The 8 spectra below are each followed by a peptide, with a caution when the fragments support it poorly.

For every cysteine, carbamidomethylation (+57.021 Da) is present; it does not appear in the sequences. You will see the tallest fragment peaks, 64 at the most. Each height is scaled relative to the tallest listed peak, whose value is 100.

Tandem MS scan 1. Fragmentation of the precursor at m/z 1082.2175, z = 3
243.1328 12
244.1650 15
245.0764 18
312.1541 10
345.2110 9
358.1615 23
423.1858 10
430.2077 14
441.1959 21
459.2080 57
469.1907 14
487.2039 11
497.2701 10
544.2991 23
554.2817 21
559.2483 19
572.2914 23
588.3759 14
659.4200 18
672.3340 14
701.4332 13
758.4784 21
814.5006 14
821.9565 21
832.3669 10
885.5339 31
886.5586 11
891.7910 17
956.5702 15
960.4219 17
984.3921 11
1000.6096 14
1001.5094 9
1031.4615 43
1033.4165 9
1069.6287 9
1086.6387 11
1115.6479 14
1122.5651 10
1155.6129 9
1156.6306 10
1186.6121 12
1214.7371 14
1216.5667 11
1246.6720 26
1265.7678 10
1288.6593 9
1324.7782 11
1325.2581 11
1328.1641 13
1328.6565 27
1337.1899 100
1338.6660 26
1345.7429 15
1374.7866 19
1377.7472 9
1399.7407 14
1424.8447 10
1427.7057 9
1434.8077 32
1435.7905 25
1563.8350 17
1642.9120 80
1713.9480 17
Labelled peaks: 244.1650: y(2) +PK, 345.2110: y(3) +T, 701.4332: y(6) +VEK, 814.5006: y(7) +I, 1000.6096: y(9) +SV, 1115.6479: y(10) +D, 1246.6720: y(11) +M, 1345.7429: y(12) +V, 1642.9120: y(15) +PSL, 821.9565: y(15)^2, 1713.9480: y(16) +A, 1122.5651: y(20)^2, 1186.6121: y(21)^2 +Q, 1288.6593: y(23)^2 +GF, 1337.1899: y(24)^2 +P, 459.2080: b(4), 572.2914: b(5) +L, 1001.5094: b(9), 1328.1641: y(24)-18^2, 1328.6565: y(24)-17^2, 441.1959: b(4)-18, 554.2817: b(5)-18, 544.2991: a(5), 243.1328: internal-LE, 245.0764: internal-ED, 358.1615: internal-LED, 430.2077: internal-PGFQ, 559.2483: internal-PGFQE, 672.3340: internal-PGFQEL
Proposed peptide: TLEDLPGFQELCQAPSLVMDSVIVEKTPK [high]

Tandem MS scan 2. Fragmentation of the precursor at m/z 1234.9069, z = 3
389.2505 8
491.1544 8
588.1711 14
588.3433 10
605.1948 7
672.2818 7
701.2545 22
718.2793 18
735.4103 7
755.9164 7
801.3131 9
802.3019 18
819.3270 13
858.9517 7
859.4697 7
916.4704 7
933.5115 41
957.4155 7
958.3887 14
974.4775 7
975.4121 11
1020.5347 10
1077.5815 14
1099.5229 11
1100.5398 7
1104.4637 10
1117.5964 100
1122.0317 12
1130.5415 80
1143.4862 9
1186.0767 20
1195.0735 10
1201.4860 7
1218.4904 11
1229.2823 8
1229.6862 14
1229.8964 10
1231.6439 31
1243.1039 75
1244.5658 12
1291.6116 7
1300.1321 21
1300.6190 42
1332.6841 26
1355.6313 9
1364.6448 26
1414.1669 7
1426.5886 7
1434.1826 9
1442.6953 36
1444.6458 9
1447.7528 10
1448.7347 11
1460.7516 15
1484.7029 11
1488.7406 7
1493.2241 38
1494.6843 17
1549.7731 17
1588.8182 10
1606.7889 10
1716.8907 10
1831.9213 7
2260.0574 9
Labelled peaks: 389.2505: y(3) +TIR, 588.3433: y(5) +AQ, 735.4103: y(6) +F, 933.5115: y(8) +PT, 1020.5347: y(9) +S, 1117.5964: y(10) +P, 1231.6439: y(11) +N, 1332.6841: y(12) +T, 1460.7516: y(13) +Q, 1588.8182: y(14) +Q, 1716.8907: y(15) +K, 858.9517: y(15)^2, 1831.9213: y(16) +D, 916.4704: y(16)^2, 2260.0574: y(20), 1130.5415: y(20)^2, 1243.1039: y(22)^2 +PQ, 1300.1321: y(23)^2 +N, 1364.6448: y(24)^2 +E, 1414.1669: y(25)^2 +V, 1442.6953: y(26)^2 +G, 1493.2241: y(27)^2 +T, 1549.7731: y(28)^2 +L, 1606.7889: y(29)^2 +N, 491.1544: b(5), 605.1948: b(6) +N, 718.2793: b(7) +L, 819.3270: b(8) +T, 975.4121: b(10) +GV, 1104.4637: b(11) +E, 1218.4904: b(12) +N, 1100.5398: y(10)-17, 1122.0317: y(20)-17^2, 1186.0767: y(21)-17^2, 1291.6116: y(23)-17^2, 1355.6313: y(24)-18^2, 1434.1826: y(26)-17^2, 588.1711: b(6)-17, 701.2545: b(7)-17, 801.3131: b(8)-18, 802.3019: b(8)-17, 957.4155: b(10)-18, 958.3887: b(10)-17, 1201.4860: b(12)-17, 1426.5886: b(14)-17, 672.2818: internal-PSEDDK, 1300.6190: y(23)^2 iso1
Proposed peptide: GSCDANLTGVENPQPSEDDKQQTNPSPTFAQTIR [high]

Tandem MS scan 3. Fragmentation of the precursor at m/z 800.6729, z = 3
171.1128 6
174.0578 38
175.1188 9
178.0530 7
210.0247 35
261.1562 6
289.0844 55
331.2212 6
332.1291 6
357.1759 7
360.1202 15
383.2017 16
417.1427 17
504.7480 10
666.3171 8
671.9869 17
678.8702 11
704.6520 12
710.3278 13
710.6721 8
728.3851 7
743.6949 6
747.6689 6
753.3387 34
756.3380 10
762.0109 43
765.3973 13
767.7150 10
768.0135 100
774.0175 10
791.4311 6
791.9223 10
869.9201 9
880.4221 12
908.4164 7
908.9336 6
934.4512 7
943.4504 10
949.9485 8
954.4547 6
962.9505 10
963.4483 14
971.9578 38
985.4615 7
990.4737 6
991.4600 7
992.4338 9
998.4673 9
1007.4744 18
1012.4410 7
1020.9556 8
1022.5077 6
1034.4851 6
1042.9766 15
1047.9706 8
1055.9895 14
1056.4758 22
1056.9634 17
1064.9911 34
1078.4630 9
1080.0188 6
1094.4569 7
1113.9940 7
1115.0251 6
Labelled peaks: 261.1562: y(2) +NK, 765.3973: y(6), 383.2017: y(6)^2, 880.4221: y(7) +D, 504.7480: y(8)^2 +Q, 992.4338: y(16)^2, 1020.9556: y(17)^2 +G, 1056.4758: y(18)^2 +A, 704.6520: y(18)^3, 1113.9940: y(19)^2 +D, 174.0578: b(1) +[Acetyl]-M, 289.0844: b(2) +D, 360.1202: b(3) +A, 417.1427: b(4) +G, 990.4737: y(8)-18, 991.4600: y(8)-17, 869.9201: y(15)-98^2, 943.4504: y(16)-98^2, 971.9578: y(17)-98^2, 1012.4410: y(17)-17^2, 1047.9706: y(18)-17^2, 1064.9911: y(19)-98^2, 1094.4569: b(10)-98, 1078.4630: b(19)-98^2, 332.1291: a(3), 768.0135: precursor-98^3, 1056.9634: y(18)^2 iso1
Proposed peptide: [Acetyl]-MDAGFFRGTS[Phospho]AEQDNRFSNK [fairly high]; else [Acetyl]-MDAGFFRGT[Phospho]SAEQDNRFSNK [very low]
The site of the modification is ambiguous.

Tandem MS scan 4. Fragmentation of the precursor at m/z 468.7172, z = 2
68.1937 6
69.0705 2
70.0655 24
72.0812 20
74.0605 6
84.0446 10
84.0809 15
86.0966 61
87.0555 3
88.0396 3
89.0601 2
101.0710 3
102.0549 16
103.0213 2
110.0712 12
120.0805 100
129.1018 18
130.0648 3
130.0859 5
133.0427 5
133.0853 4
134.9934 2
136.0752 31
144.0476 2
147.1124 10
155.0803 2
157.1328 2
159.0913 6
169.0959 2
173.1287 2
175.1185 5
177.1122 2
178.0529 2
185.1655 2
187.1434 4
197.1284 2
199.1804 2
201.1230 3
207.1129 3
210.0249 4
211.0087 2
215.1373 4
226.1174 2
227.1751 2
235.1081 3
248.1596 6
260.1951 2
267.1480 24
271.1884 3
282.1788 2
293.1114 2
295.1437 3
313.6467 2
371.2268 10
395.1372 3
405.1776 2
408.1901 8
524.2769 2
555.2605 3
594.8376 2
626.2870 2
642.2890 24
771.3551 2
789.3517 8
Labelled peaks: 147.1124: y(1) +K, 248.1596: y(2) +T, 408.1901: y(3) +C, 555.2605: y(4) +F, 642.2890: y(5) +S, 789.3517: y(6) +F, 295.1437: b(2) +FF, 129.1018: y(1)-18, 130.0859: y(1)-17, 771.3551: y(6)-18, 267.1480: a(2), 395.1372: internal-SFC, 74.0605: Imm-T, 84.0809: Imm-K-17, 120.0805: Imm-F, 133.0427: Imm-C(cam)
Proposed peptide: FFSFCTK [high]

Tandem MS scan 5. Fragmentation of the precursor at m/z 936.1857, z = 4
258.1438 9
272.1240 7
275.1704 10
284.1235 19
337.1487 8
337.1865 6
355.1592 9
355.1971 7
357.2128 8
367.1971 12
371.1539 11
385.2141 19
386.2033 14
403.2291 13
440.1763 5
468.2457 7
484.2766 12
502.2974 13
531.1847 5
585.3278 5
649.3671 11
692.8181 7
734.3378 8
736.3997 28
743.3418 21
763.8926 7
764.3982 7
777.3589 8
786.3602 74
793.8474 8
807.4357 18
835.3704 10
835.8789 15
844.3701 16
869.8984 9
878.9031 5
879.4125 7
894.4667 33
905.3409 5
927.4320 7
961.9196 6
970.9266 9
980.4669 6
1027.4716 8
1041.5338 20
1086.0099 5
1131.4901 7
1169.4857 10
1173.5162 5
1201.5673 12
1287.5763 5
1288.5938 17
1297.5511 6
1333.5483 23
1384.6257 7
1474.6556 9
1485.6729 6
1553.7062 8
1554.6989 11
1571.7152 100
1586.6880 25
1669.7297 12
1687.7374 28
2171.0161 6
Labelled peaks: no assignments
Proposed peptide: unidentified

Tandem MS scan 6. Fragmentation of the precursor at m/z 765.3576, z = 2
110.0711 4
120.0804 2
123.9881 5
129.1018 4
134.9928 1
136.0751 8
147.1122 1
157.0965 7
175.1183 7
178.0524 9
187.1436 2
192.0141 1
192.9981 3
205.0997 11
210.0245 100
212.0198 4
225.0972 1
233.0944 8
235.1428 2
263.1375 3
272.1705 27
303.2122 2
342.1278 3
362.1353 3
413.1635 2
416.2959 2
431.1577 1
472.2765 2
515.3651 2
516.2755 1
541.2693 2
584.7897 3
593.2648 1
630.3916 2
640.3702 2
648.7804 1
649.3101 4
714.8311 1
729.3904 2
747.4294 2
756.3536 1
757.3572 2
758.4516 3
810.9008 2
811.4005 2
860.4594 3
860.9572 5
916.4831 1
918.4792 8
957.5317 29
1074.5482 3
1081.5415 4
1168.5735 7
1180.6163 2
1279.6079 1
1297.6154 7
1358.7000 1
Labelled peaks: 175.1183: y(1) +R, 303.2122: y(2) +K, 416.2959: y(3) +L, 515.3651: y(4) +V, 630.3916: y(5) +D, 758.4516: y(6) +Q, 918.4792: y(7) +C, 1081.5415: y(8) +Y, 541.2693: y(8)^2, 1168.5735: y(9) +S, 584.7897: y(9)^2, 1297.6154: y(10) +E, 649.3101: y(10)^2, 714.8311: y(11)^2 +M, 233.0944: b(2) +TM, 362.1353: b(3) +E, 1279.6079: y(10)-18, 431.1577: b(4)-18, 205.0997: a(2), 756.3536: precursor-18^2, 136.0751: Imm-Y
Proposed peptide: TMESYCQDVLKR [high]

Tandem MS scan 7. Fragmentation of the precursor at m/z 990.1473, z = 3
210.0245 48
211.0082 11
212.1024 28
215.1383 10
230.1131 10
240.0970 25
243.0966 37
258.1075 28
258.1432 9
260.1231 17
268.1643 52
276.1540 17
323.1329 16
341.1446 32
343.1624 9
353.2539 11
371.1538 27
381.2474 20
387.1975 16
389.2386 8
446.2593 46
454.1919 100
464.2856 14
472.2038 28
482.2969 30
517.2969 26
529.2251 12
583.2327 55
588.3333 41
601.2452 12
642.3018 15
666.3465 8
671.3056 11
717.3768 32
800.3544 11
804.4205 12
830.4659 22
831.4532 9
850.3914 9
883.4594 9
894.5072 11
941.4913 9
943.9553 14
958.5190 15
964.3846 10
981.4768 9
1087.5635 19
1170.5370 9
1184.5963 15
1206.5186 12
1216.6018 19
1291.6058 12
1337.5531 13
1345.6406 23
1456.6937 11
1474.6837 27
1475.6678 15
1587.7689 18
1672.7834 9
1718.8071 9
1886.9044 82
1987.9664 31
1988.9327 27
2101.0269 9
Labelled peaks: 276.1540: y(2) +EK, 389.2386: y(3) +L, 446.2593: y(4) +G, 517.2969: y(5) +A, 588.3333: y(6) +A, 717.3768: y(7) +E, 830.4659: y(8) +L, 958.5190: y(9) +Q, 1087.5635: y(10) +E, 1216.6018: y(11) +E, 1345.6406: y(12) +E, 1474.6837: y(13) +E, 1587.7689: y(14) +L, 1718.8071: y(15) +M, 1886.9044: y(17) +PA, 943.9553: y(17)^2, 1987.9664: y(18) +T, 2101.0269: y(19) +I, 1184.5963: y(22)^2 +PAV, 243.0966: b(2) +[Acetyl]-AE, 371.1538: b(3) +Q, 472.2038: b(4) +T, 601.2452: b(5) +E, 981.4768: b(9), 258.1432: y(2)-18, 941.4913: y(9)-17, 454.1919: b(4)-18, 583.2327: b(5)-18, 850.3914: b(8)-18, 343.1624: a(3), 212.1024: internal-QT-18, 215.1383: internal-IT, 230.1131: internal-QT, 240.0970: internal-EQ-18, 258.1075: internal-EQ, 268.1643: internal-PAV, 381.2474: internal-PAVI, 482.2969: internal-PAVIT, 671.3056: internal-PAMLEE, 1475.6678: y(13) iso1
Proposed peptide: [Acetyl]-AEQTEPAVITPAMLEEEEQLEAAGLEK [high]

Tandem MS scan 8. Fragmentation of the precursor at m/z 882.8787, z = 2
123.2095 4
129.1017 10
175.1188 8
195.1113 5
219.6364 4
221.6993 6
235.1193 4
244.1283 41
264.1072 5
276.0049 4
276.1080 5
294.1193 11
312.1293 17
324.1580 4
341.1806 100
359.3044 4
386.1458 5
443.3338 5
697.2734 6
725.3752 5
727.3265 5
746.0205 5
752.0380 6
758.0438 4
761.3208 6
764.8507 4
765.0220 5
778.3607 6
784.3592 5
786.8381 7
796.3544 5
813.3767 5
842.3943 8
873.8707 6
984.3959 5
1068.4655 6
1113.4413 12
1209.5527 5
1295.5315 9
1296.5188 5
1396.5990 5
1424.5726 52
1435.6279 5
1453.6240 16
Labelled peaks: no assignments
Proposed peptide: not identified

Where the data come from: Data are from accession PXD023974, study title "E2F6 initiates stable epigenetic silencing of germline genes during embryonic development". Biological source: Mus musculus. MS instrument: Q Exactive Plus.